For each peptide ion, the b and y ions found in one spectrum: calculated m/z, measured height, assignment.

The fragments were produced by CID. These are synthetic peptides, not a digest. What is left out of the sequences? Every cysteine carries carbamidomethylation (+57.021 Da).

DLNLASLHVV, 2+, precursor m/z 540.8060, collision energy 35
217.155	9	y2
229.118	12	b2
277.668	1	y5++
313.187	1	y6++
343.161	31	b3
354.214	24	y3
426.751	13	y8++
432.732	7	b8++
456.245	46	b4
467.298	18	y4
482.267	15	b9++
483.293	8	y9++
527.282	40	b5
554.330	70	y5
614.314	10	b6
625.367	100	y6
727.398	6	b7
738.451	23	y7
852.494	37	y8
864.457	28	b8
963.526	15	b9
965.578	1	y9

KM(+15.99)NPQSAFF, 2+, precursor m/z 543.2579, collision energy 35
166.086	10	y1
244.120	1	b4++
276.138	3	b2
308.150	1	b5++
313.155	41	y2
351.666	1	b6++
384.192	4	y3
387.184	12	b7++
390.181	9	b3
460.718	100	b8++
471.224	9	y4
487.233	1	b4
599.282	1	y5
615.292	15	b5
696.335	11	y6
702.324	9	b6
773.361	61	b7
810.378	4	y7
920.429	33	b8
957.413	1	y8

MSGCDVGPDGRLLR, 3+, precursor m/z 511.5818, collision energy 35
175.119	1	y1
201.147	1	y3++
219.080	10	b2
276.101	1	b3
279.198	1	y4++
288.203	1	y2
307.708	26	y5++
365.222	1	y6++
401.287	1	y3
413.748	5	y7++
436.132	2	b4
442.259	31	y8++
491.793	39	y9++
549.307	14	y10++
551.159	7	b5
557.388	1	y4
614.410	2	y5
623.271	1	b12++
629.322	8	y11++
650.227	5	b6
657.833	81	y12++
679.813	1	b13++
701.349	100	y13++
707.249	13	b7
729.437	1	y6
804.302	1	b8
883.511	1	y8
919.328	4	b9
982.579	1	y9

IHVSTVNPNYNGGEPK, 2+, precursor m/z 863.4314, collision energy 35
244.166	1	y2
251.150	11	b2
350.219	29	b3
373.208	1	y3
430.230	2	y4
437.251	4	b4
439.704	1	y8++
487.251	10	y5
488.230	2	y9++
538.298	7	b5
545.252	1	y10++
563.288	1	b10++
601.294	19	y6
620.309	6	b11++
637.367	33	b6
645.310	2	y12++
677.331	1	b13++
738.360	4	y14++
741.852	1	b14++
751.410	60	b7
764.357	6	y7
790.379	1	b15++
806.889	13	y15++
848.462	3	b8
878.400	6	y8
962.505	4	b9
975.453	93	y9
1089.496	100	y10
1125.569	6	b10
1188.564	24	y11
1239.612	3	b11
1289.612	18	y12
1296.633	1	b12
1353.655	2	b13
1376.644	52	y13
1475.713	51	y14
1482.697	23	b14
1579.750	1	b15
1612.771	1	y15

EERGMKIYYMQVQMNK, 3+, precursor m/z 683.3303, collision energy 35
208.100	1	b3++
236.611	1	b4++
259.092	2	b2
261.156	12	y2
302.131	2	b5++
310.165	5	y5++
366.179	4	b6++
374.195	4	y6++
392.196	22	y3
415.194	14	b3
422.721	34	b7++
439.715	13	y7++
472.215	9	b4
504.253	27	b8++
520.255	32	y4
521.246	16	y8++
585.784	33	b9++
603.255	40	b5
619.323	66	y5
651.305	43	b10++
659.320	14	y10++
715.334	19	b11++
723.368	4	y11++
731.350	65	b6
747.382	60	y6
764.868	33	b12++
817.399	6	y13++
828.897	24	b13++
844.435	30	b7
878.422	100	y7
894.417	40	b14++
895.449	17	y14++
959.970	3	y15++
1007.498	17	b8
1041.486	61	y8
1170.561	6	b9
1204.549	32	y9
1301.602	5	b10
1317.633	3	y10
1429.660	1	b11
1528.729	1	b12
1656.787	1	b13